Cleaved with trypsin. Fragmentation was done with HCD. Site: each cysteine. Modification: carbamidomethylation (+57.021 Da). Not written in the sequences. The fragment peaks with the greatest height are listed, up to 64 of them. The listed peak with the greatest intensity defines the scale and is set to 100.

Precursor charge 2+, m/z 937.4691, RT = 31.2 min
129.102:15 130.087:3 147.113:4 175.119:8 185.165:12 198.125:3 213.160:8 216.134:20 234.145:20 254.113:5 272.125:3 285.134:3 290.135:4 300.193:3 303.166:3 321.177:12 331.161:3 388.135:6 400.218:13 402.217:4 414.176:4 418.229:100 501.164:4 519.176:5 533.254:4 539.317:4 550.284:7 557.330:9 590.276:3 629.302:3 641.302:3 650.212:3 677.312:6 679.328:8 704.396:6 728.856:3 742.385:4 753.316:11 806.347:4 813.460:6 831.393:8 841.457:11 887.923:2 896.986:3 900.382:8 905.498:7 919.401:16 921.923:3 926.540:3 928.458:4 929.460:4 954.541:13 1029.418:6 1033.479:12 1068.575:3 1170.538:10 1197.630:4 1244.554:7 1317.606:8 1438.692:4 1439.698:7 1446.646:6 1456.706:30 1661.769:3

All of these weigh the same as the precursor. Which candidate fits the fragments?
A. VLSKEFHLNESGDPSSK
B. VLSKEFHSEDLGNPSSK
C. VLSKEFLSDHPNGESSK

A, VLSKEFHLNESGDPSSK. b and y ions that find a matching peak: 24 for A, 18 for B and 13 for C.

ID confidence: firm
Fragment matches:
y1-H2O	129.102
y1-NH3	130.087
y1	147.113
a2	185.165
b2	213.160
y2-H2O	216.134
y2	234.145
internal-PSS-H2O	254.113
internal-PSS	272.125
internal-FH	285.134
b3	300.193
y3-H2O	303.166
y3	321.177
y4-H2O	400.218
internal-EFH	414.176
y4	418.229
y5	533.254
b5-H2O	539.317
b5	557.330
y6	590.276
y7	677.312
b6	704.396
b13^2+	728.856
y8	806.347
a7	813.460
y15^2+	831.393
b7	841.457
a8	926.540
precursor-H2O^2+	928.458
b8	954.541
y10	1033.479
b9	1068.575
y11	1170.538
b10	1197.630
y12	1317.606
b13-H2O	1438.692
b13-H2O 13C	1439.698
y13	1446.646
b13	1456.706
y15	1661.769